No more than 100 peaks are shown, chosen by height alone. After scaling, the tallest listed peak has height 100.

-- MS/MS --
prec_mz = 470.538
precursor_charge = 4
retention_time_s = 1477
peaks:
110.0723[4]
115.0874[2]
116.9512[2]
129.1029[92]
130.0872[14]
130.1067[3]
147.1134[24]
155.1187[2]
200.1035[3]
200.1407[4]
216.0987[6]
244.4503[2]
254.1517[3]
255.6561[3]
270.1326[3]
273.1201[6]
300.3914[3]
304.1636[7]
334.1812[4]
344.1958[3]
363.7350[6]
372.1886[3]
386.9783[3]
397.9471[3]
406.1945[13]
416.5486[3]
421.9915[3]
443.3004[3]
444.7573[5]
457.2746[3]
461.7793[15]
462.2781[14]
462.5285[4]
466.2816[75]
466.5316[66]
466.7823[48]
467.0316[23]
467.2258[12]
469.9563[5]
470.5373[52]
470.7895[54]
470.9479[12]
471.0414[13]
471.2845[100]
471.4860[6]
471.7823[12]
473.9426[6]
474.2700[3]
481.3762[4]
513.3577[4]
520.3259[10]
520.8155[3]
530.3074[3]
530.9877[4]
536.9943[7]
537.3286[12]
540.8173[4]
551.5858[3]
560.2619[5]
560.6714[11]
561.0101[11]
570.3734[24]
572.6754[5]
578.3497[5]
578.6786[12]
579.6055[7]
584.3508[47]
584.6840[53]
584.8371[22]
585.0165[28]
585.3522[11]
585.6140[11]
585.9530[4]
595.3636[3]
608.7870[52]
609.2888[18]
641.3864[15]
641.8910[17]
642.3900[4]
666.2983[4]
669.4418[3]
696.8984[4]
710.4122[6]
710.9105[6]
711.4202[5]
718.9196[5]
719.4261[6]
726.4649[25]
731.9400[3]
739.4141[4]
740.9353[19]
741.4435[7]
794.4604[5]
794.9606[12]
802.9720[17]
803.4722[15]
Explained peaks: y1 = 147.1134; y4 = 443.3004; y10²⁺ = 520.3259; y11²⁺ = 584.8371; y12²⁺ = 641.3864; y14²⁺ = 740.9353; y15³⁺ = 536.9943; y16³⁺ = 560.6714; y17³⁺ = 584.3508; b2 = 200.1407; b14²⁺ = 718.9196; b16²⁺ = 802.9720; b17³⁺ = 578.3497; y1-H2O = 129.1029; y1-NH3 = 130.0872; y13-NH3²⁺ = 696.8984; y14-H2O²⁺ = 731.9400; b3-NH3 = 254.1517; b14-NH3²⁺ = 710.4122; b16-NH3²⁺ = 794.4604; p-NH3⁴⁺ = 466.2816; p⁴⁺ = 470.5373; y1-H2O+i = 130.1067; p-NH3⁴⁺+i = 466.5316; p-NH3⁴⁺+2i = 466.7823; p-NH3⁴⁺+3i = 467.0316; p⁴⁺+i = 470.7895; p⁴⁺+2i = 471.0414; y15³⁺+i = 537.3286; y16³⁺+i = 561.0101; y17³⁺+i = 584.6840; y17³⁺+2i = 585.0165; y17³⁺+3i = 585.3522; y12²⁺+i = 641.8910; y12²⁺+2i = 642.3900; b14-NH3²⁺+i = 710.9105; b14²⁺+i = 719.4261; y14²⁺+i = 741.4435; b16²⁺+i = 803.4722
Best match: KAAKAQLEAQVRAAPAKK
How sure: 0.99
Mods: none | Elemental formula: C82H147N27O23 | Calculated mass: 1878.1163 Da | Cleavages seen: 10 of 17 | Source protein: Protein FAM9A (FAM9A, Q8IZU1) | Organism: Homo sapiens | Observed mass: 1878.123 Da
Further peaks fit a co-eluting peptide: SQGVGPIRK, charge 2, m/z 471.28; its peaks: b2 = 216.0987; b3 = 273.1201; b4 = 372.1886; y5 = 570.3734; y6 = 669.4418; y7 = 726.4649

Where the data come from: Organism of origin: Homo sapiens. Protease for the digest: trypsin. MS/MS fragmentation: HCD.